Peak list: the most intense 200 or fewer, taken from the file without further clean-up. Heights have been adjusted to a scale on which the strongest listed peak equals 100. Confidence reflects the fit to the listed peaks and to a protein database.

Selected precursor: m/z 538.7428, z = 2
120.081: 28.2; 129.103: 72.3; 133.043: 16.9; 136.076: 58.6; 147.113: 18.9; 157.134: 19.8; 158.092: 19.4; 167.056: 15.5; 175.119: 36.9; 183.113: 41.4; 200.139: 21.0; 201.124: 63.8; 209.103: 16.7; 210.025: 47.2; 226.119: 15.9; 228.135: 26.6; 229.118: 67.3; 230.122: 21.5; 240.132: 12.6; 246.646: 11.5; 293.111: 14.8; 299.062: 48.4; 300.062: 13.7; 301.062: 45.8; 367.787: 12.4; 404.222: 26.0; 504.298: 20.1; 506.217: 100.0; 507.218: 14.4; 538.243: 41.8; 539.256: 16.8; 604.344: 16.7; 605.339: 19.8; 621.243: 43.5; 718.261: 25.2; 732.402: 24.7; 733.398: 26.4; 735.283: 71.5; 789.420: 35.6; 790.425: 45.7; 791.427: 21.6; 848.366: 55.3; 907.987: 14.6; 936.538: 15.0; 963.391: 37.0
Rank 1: LDLNDGC[+57.0215]NR - 99%
Formula: C41H69N15O17S; Intensity explained: 40%; Cleavages seen: 6 of 8; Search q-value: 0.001
Identified fragments: 175.119 [y1+ +R], 506.217 [y4+ +GC[+57.0215]N], 621.243 [y5+ +D], 735.283 [y6+ +N], 848.366 [y7+ +L], 963.391 [y8+ +D], 229.118 [b2+ +LD], 158.092 [y1-NH3+], 718.261 [y6-NH3+], 201.124 [a2+], 133.043 [C(cam) immonium], 230.122 [b2+ iso1], 507.218 [y4+ iso1]

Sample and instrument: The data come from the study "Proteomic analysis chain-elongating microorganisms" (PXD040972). Conditions of this sample: organism: Clostridium kluyveri-dominated enrichment culture; material: cell pellet; medium: mineral medium. Enzymatic digestion was performed using trypsin. For these measurements the instrument was Q Exactive and fragmentation was done by HCD.